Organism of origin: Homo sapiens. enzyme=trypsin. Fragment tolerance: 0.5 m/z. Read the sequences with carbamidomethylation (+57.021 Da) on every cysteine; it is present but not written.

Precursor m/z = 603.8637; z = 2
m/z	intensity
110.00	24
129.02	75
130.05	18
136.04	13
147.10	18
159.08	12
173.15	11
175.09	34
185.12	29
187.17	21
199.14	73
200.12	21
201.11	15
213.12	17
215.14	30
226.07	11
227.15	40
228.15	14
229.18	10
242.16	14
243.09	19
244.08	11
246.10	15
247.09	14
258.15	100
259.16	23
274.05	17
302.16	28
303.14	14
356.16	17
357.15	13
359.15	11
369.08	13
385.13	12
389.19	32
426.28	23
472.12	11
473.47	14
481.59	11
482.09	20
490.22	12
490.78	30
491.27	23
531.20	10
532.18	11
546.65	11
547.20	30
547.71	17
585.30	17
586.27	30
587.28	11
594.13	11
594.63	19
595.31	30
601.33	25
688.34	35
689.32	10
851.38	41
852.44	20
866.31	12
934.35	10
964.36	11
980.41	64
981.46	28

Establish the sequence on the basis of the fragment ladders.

The 2+ precursor ion, m/z 603.8637, has neutral mass 1205.713 Da.

With water plus a proton (19.018) as the starting point, the y ladder from the C-terminus reads:
y1 175.09: +156.07 = R
y2 303.14: +128.05 = K/Q
y? 601.33: +298.19 = a stretch that the mass alone does not identify
y? 688.34: +87.01 = S
y? 851.38: +163.04 = Y
y? 980.41: +129.03 = E
From the final y ion to the full peptide (MH+): 226.31 = a gap that may be E + P, or L/I + L/I (this step gives no order)

Here is the b series, read from the N-terminus and starting from a proton (1.007):
b2 227.15: +226.14 = a gap that may be E + P, or L/I + L/I (this step gives no order)
b3 356.16: +129.01 = E

Result: [226.14]EYS[298.19](K/Q)R, incomplete where a mass is shown.

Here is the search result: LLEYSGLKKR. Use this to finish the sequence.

The gap of 226.14 is LL, calculated 226.168.
The gap of 298.19 is GLK, calculated 298.200.
Peptide mass: 1205.713 Da (calculated).

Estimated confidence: 0.99
Peak assignments:
immonium Y: 136.04
y1: 175.09
a2: 199.14
b2: 227.15
y2: 303.14
b3: 356.16
y7 2+: 426.28
y8 2+: 490.78
y9 2+: 547.20
p-H2O 2+: 594.63
y5: 601.33
y6: 688.34
y6 M+1: 689.32
y7: 851.38
y7 M+1: 852.44
y8: 980.41
y8 M+1: 981.46